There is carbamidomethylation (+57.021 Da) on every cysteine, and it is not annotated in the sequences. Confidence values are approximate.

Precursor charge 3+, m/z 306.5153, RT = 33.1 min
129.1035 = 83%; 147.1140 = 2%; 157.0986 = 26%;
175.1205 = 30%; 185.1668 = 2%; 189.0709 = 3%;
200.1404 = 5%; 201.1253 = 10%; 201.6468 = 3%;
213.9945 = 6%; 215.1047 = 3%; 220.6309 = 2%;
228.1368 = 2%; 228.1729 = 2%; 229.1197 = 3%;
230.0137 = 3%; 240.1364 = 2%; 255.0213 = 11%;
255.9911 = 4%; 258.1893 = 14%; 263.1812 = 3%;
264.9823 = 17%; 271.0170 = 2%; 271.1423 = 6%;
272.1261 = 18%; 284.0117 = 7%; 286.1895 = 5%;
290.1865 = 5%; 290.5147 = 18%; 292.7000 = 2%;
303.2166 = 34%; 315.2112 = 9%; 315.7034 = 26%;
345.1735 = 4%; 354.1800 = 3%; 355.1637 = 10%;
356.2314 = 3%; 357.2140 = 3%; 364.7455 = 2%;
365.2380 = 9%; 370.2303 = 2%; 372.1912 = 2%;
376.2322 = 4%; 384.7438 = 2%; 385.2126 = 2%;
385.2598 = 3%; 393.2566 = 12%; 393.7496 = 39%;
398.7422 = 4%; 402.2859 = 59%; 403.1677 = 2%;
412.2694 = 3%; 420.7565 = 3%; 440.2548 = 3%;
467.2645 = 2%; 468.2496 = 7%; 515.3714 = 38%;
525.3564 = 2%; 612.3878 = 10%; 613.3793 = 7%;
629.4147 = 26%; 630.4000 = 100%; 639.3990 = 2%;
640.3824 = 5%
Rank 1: MGVN[+0.9840]IVKR
Assignment confidence: 99%
Calculated monoisotopic mass: 916.5164 Da | Bond coverage: 7 of 7 | From protein: Fatty acid-binding protein, intestinal (FABP2, P12104) | Protein positions: 22-29 | Species: Homo sapiens | Residues whose order the peaks leave open: none
Fragment matches:
* 175.1205 = y1
* 303.2166 = y2
* 402.2859 = y3
* 201.6468 = y3++
* 515.3714 = y4
* 258.1893 = y4++
* 630.4000 = y5
* 315.7034 = y5++
* 365.2380 = y6++
* 393.7496 = y7++
* 189.0709 = b2
* 403.1677 = b4
* 286.1895 = y2-NH3
* 385.2598 = y3-NH3
* 129.1035 = int(GV-CO)
* 157.0986 = int(GV)
* 201.1253 = int(N[+0.9840]I-CO)
* 215.1047 = int(VN[+0.9840])
* 228.1729 = int(VK)
* 229.1197 = int(N[+0.9840]I)
* 272.1261 = int(GVN[+0.9840])
* 385.2126 = int(GVN[+0.9840]I)

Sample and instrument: This one is from Homo sapiens. Protease used: trypsin. Dissociation method: HCD.